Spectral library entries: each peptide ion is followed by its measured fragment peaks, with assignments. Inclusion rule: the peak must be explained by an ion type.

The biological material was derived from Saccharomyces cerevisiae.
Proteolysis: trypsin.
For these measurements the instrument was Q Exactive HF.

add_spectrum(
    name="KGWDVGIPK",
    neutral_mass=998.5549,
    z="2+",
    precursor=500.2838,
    ions=[(70.0658,59,"imm P"),(84.0814,100,"imm K-NH3"),(101.1077,9,"a1+"),(129.1023,66,"y1-H2O+"),(147.1127,31,"y1+"),(159.0916,10,"imm W"),(169.0969,7,"b2-NH3+"),(186.1237,4,"b2+"),(226.1548,21,"y2-H2O+"),(244.1654,65,"y2+"),(272.1235,6,"int. DVG"),(302.1130,4,"int. WD"),(359.1348,10,"int. GWD"),(372.2021,6,"b3+"),(469.2180,5,"b4-H2O+"),(487.2297,11,"b4+"),(625.3092,3,"b6-H2O+"),(643.3191,6,"b6+"),(728.4088,4,"a7+"),(756.4033,4,"b7+")]
)
Est. probability: 99%